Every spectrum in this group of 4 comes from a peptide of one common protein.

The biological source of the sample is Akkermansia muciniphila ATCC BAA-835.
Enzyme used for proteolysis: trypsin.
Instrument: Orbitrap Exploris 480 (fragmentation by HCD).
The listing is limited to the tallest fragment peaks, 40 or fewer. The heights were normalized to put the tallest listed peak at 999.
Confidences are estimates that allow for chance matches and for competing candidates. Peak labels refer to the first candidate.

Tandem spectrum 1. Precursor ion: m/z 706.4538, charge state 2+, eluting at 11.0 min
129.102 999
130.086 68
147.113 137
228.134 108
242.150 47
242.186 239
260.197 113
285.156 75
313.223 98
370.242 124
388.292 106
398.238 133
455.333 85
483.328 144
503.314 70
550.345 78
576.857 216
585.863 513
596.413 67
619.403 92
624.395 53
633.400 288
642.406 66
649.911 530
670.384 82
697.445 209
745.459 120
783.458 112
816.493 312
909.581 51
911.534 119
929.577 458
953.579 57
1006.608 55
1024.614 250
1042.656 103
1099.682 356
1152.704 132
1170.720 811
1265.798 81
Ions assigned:
ion	m/z
y1+	147.11
y2+	260.20
y3+	388.29
y4+	503.31
y6+	745.46
y7+	816.49
y8+	929.58
y9+	1042.66
y10+	1099.68
y10++	550.35
y11+	1170.72
y11++	585.86
y12++	649.91
b2+	242.19
b3+	313.22
b4+	370.24
b5+	483.33
b6+	596.41
b9+	909.58
b10+	1024.61
b11+	1152.70
b11++	576.86
b12+	1265.80
b12++	633.40
y1-H2O+	129.10
y1-NH3+	130.09
b10-H2O+	1006.61
b12-H2O++	624.40
a5+	455.33
prec-H2O++	697.45
AGI internal	242.15
Matches: {"IKAGILANKDKIK": "99%"}

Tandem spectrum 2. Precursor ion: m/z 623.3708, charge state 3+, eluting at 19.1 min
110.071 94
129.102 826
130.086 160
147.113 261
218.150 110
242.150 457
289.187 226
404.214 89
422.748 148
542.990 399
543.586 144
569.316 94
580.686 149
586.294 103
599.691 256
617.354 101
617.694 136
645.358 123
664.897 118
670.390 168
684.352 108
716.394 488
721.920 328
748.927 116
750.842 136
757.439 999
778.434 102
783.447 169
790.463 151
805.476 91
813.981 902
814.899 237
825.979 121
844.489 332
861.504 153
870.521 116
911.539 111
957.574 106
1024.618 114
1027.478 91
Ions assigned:
ion	m/z
y1+	147.11
y2+	218.15
y3+	289.19
y4+	404.21
y6+	645.36
y7+	716.39
y8+	844.49
y8++	422.75
y9+	957.57
y12++	664.90
y13++	721.92
y14++	757.44
y15++	813.98
y15+++	542.99
y16++	870.52
y16+++	580.69
y17+++	599.69
b3+	242.15
b9+	911.54
b10+	1024.62
b15++	790.46
b16++	825.98
b17++	861.50
y1-H2O+	129.10
y1-NH3+	130.09
y14-NH3++	748.93
prec-NH3+++	617.69
Matches: {"AGILANKDKIKAQIDAAK": "99%"}

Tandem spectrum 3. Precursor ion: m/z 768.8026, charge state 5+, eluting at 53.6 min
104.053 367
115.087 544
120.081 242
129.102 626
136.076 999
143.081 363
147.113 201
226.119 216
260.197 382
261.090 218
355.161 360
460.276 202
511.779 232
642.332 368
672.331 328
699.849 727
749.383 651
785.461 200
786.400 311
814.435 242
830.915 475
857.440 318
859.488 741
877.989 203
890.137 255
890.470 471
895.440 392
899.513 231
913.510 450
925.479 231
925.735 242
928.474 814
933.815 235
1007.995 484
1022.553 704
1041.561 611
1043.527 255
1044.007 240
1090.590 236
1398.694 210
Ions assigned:
ion	m/z
y1+	147.11
y2+	260.20
y4+	460.28
y8+	859.49
y9+	1022.55
y9++	511.78
y11++	642.33
y12+	1398.69
y12++	699.85
y13++	749.38
y14++	830.92
y15++	895.44
y17++	1008.00
y17+++	672.33
y23+++	890.14
y24+++	933.82
b2+	143.08
b8+	786.40
b9+	857.44
b10+	928.47
b11+	1041.56
b17++	877.99
b18++	913.51
b21++	1090.59
y1-H2O+	129.10
b3-H2O+	226.12
a2+	115.09
ME internal	261.09
PQE internal	355.16
imm(M)	104.05
imm(F)	120.08
imm(Y)	136.08
y23+++ iso1	890.47
Matches: {"AATDEAKVAALMEVLKLAPQEYVDNFYGDVKAEIK": "99%"}

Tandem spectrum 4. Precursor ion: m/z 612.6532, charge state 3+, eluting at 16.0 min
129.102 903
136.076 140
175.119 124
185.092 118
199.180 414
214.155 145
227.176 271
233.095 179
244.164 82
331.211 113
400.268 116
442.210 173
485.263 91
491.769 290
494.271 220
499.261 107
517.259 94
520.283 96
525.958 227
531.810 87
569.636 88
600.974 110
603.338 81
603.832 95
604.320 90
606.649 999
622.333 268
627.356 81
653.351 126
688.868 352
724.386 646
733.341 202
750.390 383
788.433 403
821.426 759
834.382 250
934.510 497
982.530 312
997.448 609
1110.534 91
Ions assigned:
ion	m/z
y1+	175.12
y3+	331.21
y4+	494.27
y5+	622.33
y6+	750.39
y7+	821.43
y8+	934.51
y9++	531.81
y11++	653.35
y12++	688.87
y13++	724.39
y14++	788.43
y14+++	525.96
y15+++	569.64
b4-H2O+	442.21
b9-H2O++	499.26
a2+	233.10
prec-H2O+++	606.65
imm(Y)	136.08
Matches: {"EMKAANEKLAQQYGVR": "99%"}
Likely also present: ILYTTDGSEPK, charge 2, m/z 612.31; its peaks: b2+ 227.18, y2+ 244.16, y5+ 517.26, y7+ 733.34, y8+ 834.38, y9+ 997.45, y10+ 1110.53

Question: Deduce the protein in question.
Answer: Thioredoxin domain (Amuc_0147, B2ULU7).

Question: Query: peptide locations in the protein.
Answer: EMKAANEKLAQQYGVR (91-106), AATDEAKVAALMEVLKLAPQEYVDNFYGDVKAEIK (157-191), IKAGILANKDKIK (297-309), AGILANKDKIKAQIDAAK (299-316).

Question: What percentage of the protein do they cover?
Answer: Covered residues: 71/321 (22%).